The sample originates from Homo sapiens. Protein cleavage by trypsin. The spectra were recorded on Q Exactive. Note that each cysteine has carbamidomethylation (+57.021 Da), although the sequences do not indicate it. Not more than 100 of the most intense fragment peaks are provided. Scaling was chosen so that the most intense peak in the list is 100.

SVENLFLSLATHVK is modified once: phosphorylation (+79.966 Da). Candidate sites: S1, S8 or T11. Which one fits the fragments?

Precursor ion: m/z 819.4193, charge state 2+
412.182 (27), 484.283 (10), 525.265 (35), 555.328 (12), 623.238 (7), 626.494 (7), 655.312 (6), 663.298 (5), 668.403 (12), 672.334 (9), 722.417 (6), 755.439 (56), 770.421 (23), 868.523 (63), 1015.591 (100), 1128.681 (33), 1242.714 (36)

The ion evidence from y7 at 755.439, y8 at 868.523 and y9 at 1015.591 matches a modified S1 and not a modification on S8. The fragment evidence, y7 at 755.439, y8 at 868.523 and y9 at 1015.591, agrees with S1 but not with T11. The modification lies on S1, hence S(ph)VENLFLSLATHVK.

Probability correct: 0.99
Matched peaks:
484.28: y4
555.33: y5
668.40: y6
755.44: y7
868.52: y8
1015.59: y9
1128.68: y10
1242.71: y11
623.24: b5
412.18: b4-H3PO4
525.27: b5-H3PO4
672.33: b6-H3PO4
770.42: precursor-H3PO4++